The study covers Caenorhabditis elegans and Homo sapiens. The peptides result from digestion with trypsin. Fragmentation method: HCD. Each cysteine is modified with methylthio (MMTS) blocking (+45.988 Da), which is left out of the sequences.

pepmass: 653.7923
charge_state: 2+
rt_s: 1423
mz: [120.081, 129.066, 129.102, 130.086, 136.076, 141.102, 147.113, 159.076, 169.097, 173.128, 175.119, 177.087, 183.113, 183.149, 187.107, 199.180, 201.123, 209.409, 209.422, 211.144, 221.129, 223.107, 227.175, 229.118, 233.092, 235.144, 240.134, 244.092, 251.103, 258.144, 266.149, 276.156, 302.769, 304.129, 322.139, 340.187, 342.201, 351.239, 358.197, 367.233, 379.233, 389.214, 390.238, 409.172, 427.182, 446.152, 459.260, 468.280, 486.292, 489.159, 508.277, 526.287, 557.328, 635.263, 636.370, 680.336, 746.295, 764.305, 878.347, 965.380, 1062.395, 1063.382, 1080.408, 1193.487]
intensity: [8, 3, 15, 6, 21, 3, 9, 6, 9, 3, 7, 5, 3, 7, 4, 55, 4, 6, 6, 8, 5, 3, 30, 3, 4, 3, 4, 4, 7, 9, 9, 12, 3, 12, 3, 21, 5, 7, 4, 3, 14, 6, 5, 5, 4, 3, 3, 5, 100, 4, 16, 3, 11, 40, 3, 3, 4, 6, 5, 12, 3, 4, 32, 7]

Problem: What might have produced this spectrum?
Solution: ILDSNEPCGGQK (prob. 0.99)

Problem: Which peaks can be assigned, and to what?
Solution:
ion	m/z
y1-H2O	129.102
y1-NH3	130.086
y1	147.113
a2	199.180
b2	227.175
y2-NH3	258.144
b3	342.201
y4	389.214
DSNE internal	446.152
PCGGQ internal	489.159
y6	635.263
y7-H2O	746.295
y7	764.305
y8	878.347
y9	965.380
y10-H2O	1062.395
y10-NH3	1063.382
y10	1080.408
y11	1193.487

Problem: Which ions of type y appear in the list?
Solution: y1, y4, y6, y7, y8, y9, y10 and y11.